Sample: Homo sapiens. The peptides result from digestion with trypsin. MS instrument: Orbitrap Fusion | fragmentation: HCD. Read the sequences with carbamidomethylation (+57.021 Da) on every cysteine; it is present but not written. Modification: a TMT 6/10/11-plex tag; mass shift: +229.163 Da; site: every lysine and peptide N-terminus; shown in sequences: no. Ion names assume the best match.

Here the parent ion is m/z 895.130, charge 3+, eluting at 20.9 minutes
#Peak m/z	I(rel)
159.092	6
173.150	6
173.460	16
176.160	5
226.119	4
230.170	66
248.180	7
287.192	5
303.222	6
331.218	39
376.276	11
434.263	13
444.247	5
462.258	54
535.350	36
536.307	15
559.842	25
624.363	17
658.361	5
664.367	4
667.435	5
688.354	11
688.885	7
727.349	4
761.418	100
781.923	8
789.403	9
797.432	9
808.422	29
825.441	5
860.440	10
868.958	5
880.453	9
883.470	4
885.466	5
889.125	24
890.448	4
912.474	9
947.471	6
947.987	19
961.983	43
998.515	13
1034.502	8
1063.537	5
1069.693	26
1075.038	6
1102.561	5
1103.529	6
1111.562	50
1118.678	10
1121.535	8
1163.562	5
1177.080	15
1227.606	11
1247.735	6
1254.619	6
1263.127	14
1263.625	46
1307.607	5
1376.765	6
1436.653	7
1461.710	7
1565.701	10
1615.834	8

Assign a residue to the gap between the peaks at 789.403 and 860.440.
Taking the difference yields 71.037, in agreement with alanine (A), residue mass 71.037.

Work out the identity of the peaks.
- 159.09: W immonium
- 226.12: internal PQ
- 230.17: cleaved tag
- 303.22: a1
- 331.22: b1
- 376.28: y1
- 434.26: a2
- 444.25: b2-H2O
- 462.26: b2
- 536.31: y2
- 559.84: y5²⁺
- 624.36: y6²⁺
- 664.37: y3
- 688.35: b4
- 688.89: y7²⁺
- 761.42: y4
- 781.92: y8²⁺
- 789.40: b5
- 825.44: y9²⁺
- 860.44: b6
- 868.96: y10²⁺
- 889.13: precursor-H2O³⁺
- 912.47: y11²⁺
- 947.47: b7
- 947.99: y12²⁺
- 961.98: b13²⁺
- 998.52: y13²⁺
- 1034.50: b8
- 1102.56: y15-H2O²⁺
- 1103.53: b9-H2O
- 1111.56: y15²⁺
- 1118.68: y5
- 1121.54: b9
- 1177.08: y16²⁺
- 1307.61: b10
- 1376.77: y7
- 1436.65: b11
- 1565.70: b12

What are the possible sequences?
TMPETASSSWEEKPQCK
Conf.: 99%

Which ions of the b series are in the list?
b1, b2, b4, b5, b6, b7, b8, b9, b10, b11, b12 and b13.